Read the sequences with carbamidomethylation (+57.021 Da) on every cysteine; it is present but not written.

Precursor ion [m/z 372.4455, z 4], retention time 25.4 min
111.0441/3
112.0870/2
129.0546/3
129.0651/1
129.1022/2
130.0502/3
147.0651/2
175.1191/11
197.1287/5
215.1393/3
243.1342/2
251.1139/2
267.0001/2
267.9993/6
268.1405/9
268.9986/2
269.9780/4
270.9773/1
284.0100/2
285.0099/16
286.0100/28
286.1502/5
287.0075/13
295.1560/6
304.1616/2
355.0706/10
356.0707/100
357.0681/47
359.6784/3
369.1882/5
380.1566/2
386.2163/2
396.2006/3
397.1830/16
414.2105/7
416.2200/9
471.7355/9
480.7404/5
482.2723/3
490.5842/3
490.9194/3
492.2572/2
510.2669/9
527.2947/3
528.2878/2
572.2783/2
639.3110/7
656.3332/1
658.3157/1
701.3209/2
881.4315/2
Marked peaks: 112.0870 -> immonium R-NH3; 175.1191 -> y1; 268.1405 -> b2-NH3; 286.1502 -> y2-H2O; 295.1560 -> y4^2; 304.1616 -> y2; 359.6784 -> y5^2; 386.2163 -> a3; 396.2006 -> b3-H2O; 397.1830 -> b3-NH3; 414.2105 -> b3; 416.2200 -> y6^2; 471.7355 -> y7-H2O^2; 480.7404 -> y7^2; 510.2669 -> b4-NH3; 527.2947 -> b4; 572.2783 -> y4-NH3; 639.3110 -> b5-NH3; 656.3332 -> b5; 701.3209 -> y5-NH3; 881.4315 -> b7-NH3
What it could be:
1. QRELEIEERER: 99%
Modified residues: none; Theoretical neutral mass: 1485.7536 Da; Precursor error: -0.5 ppm; Bonds covered: 7 of 10; From protein: Eukaryotic translation initiation factor 3 subunit A (EIF3A, Q14152); Observed mass: 1485.753 Da; Residues the ladder does not order: Q1-E3, E8-R9

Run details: Taxon: Homo sapiens. Proteolytic enzyme: trypsin. Precursors were fragmented using HCD.